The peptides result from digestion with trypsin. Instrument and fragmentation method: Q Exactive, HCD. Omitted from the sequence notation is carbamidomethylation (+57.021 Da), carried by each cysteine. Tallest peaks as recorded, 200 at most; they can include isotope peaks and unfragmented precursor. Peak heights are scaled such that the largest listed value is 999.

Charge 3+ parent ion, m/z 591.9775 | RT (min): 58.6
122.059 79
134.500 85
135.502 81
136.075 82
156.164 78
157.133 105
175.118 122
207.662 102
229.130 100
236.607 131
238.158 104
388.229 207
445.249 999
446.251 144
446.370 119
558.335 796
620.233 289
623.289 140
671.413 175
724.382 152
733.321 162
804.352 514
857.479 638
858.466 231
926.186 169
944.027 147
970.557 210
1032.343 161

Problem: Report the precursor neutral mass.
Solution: 1772.911 Da = 3 × (m/z − 1.00728).

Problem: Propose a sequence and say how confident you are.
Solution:
* SM[+15.9949]DQAALALGEIIGAAAR - 99%

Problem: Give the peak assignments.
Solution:
175.118 → y1
229.130 → y2-NH3
388.229 → y4
445.249 → y5
446.251 → y5 iso1
558.335 → y6
620.233 → b6
671.413 → y7
733.321 → b7
804.352 → b8
857.479 → y9
970.557 → y10

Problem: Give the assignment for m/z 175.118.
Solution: That peak, m/z 175.118, is y1: the last residue (R), charge 1+.

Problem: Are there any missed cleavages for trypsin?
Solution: None were missed.

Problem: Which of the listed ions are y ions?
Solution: y1, y4, y5, y6, y7, y9 and y10.

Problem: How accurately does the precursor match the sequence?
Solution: m/z (calc) = 591.9770; error = +0.9 ppm.